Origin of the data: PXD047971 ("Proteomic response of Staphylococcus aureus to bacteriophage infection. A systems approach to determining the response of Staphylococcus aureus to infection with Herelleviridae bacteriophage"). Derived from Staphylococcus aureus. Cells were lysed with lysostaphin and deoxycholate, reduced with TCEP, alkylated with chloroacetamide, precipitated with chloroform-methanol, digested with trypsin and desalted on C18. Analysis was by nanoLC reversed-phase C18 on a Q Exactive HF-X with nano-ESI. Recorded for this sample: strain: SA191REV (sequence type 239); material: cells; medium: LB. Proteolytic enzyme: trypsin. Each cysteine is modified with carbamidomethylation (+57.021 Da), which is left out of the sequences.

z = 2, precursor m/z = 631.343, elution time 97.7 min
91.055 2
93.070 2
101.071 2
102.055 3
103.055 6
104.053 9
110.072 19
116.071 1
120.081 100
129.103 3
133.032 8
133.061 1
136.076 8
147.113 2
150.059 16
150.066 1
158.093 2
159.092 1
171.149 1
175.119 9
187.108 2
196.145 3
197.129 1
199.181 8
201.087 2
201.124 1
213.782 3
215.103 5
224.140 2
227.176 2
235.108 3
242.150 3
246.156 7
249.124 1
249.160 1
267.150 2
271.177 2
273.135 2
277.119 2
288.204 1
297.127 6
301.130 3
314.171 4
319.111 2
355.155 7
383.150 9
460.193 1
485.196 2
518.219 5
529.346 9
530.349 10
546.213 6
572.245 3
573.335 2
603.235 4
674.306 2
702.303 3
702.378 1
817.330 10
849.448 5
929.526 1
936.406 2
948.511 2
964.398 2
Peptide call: VDVVFELVDAR
Estimated probability: 0.99
Other candidates: none
Chemical formula: C57H92N14O18
Matched intensity: 40%
Bonds covered: 7 of 10
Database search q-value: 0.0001
Observed mass: 1260.671 Da
Annotation:
mz,ion
102.055,imm(E)
120.081,imm(F)
158.093,y1-NH3
175.119,y1
187.108,a2
215.103,b2
246.156,y2
314.171,b3
573.335,y5
702.378,y6
849.448,y7
948.511,y8